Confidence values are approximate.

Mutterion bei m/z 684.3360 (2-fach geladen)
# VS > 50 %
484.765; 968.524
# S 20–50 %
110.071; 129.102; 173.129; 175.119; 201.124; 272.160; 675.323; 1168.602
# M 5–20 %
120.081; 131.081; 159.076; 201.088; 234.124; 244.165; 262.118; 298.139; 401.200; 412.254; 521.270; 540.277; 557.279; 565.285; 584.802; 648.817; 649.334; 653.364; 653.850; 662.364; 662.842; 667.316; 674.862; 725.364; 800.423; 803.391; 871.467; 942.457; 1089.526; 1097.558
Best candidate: NFFRQPC(pam)GTAR (prob. 35%)
Neutral mass: 1366.657 Da
Fragment matches: imm F at 120.081, y1+ at 175.119, a2+ at 234.124, b2+ at 262.118, b4+ at 565.285, y6+ at 675.323, y7+ at 803.391, y8-NH3+ at 942.457, y9-NH3+ at 1089.526

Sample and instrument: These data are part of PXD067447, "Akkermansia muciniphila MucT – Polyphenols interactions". Species: Akkermansia muciniphila ATCC BAA-835. Digest: trypsin. Precursors were fragmented using HCD; instrument: Orbitrap Exploris 480.